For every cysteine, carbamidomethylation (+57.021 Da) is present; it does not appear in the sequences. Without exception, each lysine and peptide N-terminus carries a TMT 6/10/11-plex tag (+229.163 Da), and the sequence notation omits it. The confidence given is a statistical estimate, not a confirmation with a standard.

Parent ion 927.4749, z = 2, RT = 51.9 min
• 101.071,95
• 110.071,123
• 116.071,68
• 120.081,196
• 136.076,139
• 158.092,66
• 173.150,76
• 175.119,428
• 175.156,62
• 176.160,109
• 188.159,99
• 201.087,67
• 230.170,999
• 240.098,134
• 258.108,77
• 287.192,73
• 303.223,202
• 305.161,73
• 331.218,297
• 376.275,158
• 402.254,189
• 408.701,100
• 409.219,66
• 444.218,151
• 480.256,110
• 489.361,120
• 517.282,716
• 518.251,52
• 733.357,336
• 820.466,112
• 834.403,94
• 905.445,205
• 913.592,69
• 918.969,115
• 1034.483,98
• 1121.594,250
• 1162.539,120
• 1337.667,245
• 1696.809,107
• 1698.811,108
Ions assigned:
* 175.119 = y1
* 409.219 = y3
* 480.256 = y4
* 820.466 = y7
* 1121.594 = y10
* 1337.667 = y12
* 331.218 = b1
* 402.254 = b2
* 517.282 = b3
* 733.357 = b5
* 834.403 = b6
* 905.445 = b7
* 1034.483 = b8
* 1162.539 = b9
* 158.092 = y1-17
* 305.161 = y2-17
* 303.223 = a1
* 918.969 = parent-17(2+)
* 201.087 = AE internal
* 240.098 = EQ-18 internal
* 258.108 = EQ internal
* 101.071 = imm. Q
* 120.081 = imm. F
* 230.170 = whole tag
Top hit: TADTDTAEQVIASFR (confident)
Modified residues: only the fixed ones | Calculated monoisotopic mass: 1852.9370 Da | Mass error: -0.9 ppm | Explained intensity: 77% | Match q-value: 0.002 | Organism: Mus musculus | Specificity: one end was not made by the enzyme | Stretches of unproven order: T4-D5, V10-I11, S13-F14

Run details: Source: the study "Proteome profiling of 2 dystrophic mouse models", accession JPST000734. The sample was prepared from Mus musculus. Conditions of this sample: strain: C57BL/6 background; material: tibialis anterior muscle; health: mixed: healthy and Duchenne muscular dystrophy models; time: 80 weeks of age; multiplexed genotypes: wild type, mdx, mdx52 (3 mice each); fraction: IEF fraction 14. Cleaved with trypsin. Instrument: Q Exactive; fragmentation: HCD.